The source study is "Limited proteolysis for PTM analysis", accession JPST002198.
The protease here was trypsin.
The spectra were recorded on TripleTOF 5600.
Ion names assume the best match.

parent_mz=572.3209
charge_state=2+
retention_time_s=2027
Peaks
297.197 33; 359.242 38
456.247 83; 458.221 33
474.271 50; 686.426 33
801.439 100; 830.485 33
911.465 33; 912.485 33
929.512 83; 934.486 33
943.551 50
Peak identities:
y3 +IAR	359.24
y4 +D	474.27
y6 +VL	686.43
y8 +QD	929.51
y8-17	912.49
int QDVL	456.25
Match: LTQDVLDIAR 0.99
Molecular formula: C49H86N14O17; Theoretical neutral mass: 1142.6295 Da; Mass error: -2.0 ppm; Bonds covered: 4 of 9; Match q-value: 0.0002; Taxon: Escherichia coli; Observed mass: 1142.627 Da